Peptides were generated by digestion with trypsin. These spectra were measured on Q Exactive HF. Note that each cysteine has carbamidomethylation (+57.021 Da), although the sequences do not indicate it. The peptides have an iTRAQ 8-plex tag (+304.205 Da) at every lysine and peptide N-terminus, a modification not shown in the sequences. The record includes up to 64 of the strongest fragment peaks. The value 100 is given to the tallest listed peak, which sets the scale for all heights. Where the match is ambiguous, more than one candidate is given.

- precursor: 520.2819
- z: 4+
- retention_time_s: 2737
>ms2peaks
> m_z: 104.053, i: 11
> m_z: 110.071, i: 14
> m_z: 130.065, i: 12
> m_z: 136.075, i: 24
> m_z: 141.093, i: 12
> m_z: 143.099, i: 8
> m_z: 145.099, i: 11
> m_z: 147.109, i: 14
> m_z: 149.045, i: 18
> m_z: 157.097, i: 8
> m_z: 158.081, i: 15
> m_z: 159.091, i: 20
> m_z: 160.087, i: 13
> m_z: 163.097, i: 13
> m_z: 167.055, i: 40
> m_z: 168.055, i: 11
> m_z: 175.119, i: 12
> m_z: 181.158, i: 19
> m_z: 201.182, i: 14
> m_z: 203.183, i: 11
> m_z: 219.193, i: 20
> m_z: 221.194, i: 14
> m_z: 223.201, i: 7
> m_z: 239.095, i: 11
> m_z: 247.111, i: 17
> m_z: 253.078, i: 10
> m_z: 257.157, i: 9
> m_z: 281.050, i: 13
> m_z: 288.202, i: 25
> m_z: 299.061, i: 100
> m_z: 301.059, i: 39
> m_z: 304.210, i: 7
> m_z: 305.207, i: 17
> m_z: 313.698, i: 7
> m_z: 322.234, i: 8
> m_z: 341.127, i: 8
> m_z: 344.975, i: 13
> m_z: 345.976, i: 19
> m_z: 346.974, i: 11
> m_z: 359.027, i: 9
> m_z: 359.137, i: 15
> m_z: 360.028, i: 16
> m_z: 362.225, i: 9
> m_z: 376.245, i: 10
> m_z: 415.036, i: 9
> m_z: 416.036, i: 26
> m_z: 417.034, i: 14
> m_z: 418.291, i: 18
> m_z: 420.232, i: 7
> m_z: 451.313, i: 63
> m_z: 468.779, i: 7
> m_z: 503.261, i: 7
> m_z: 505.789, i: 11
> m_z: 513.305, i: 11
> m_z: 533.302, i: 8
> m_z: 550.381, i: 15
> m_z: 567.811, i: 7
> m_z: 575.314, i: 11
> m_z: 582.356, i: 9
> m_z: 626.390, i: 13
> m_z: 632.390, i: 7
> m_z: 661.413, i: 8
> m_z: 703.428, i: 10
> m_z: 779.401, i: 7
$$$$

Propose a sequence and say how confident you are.
AHLPVNESFGFTADLR
Estimated confidence: confident
Could also be: none

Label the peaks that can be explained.
288.202	y2
110.071	imm. H
626.390	b3
175.119	y1
513.305	b2
575.314	y5
376.245	b1
362.225	b4(2+)
257.157	b2(2+)
533.302	b7(2+)
567.811	b8-H2O(2+)
468.779	b6(2+)
779.401	y7
313.698	b3(2+)

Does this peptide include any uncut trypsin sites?
Zero.